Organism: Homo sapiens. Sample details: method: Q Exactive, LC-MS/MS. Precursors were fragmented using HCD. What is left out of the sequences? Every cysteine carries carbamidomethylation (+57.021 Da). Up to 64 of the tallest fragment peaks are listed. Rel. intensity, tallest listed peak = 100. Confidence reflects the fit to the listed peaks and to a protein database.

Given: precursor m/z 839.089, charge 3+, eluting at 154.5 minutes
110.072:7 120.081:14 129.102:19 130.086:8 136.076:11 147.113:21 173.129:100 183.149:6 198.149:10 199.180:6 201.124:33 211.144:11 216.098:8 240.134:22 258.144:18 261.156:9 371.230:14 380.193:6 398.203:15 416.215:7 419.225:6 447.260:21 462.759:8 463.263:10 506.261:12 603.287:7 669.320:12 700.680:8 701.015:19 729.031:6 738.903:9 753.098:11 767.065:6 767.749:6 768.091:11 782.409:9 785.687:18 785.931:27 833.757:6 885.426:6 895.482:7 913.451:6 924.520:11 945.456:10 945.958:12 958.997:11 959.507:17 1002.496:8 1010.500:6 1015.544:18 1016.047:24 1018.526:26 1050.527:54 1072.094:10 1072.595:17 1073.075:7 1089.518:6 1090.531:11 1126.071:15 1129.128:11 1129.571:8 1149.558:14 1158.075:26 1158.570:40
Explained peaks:
y1+: 147.11
y4+: 419.23
y5+: 506.26
y6+: 669.32
y7+: 782.41
y8+: 895.48
y16++: 945.46
y18++: 1050.53
y20++: 1129.57
y21++: 1158.08
b2+: 201.12
b3+: 258.14
b5+: 416.22
y1-H2O+: 129.10
y1-NH3+: 130.09
y18-CH4SO++: 1018.53
y21-CH4SO++: 1126.07
y21-NH3++: 1149.56
b3-H2O+: 240.13
b5-H2O+: 398.20
a2+: 173.13
int(PL-CO): 183.15
int(PL): 211.14
int(SQ): 216.10
imm. Y: 136.08
y16++ isotope: 945.96
y21++ isotope: 1158.57
Peptide call: SLGGTPLYM[+15.9949]DRQGIDILYSGSQK (almost certain)
Modified residues: oxidation on M9; Molecular formula: C109H175N29O37S; Bonds covered: 10 of 22; From protein: Alanine--glyoxylate aminotransferase (AGXT, P21549); Position in protein: 187-209; Protein's organism: Homo sapiens; Neutral mass: 2514.245 Da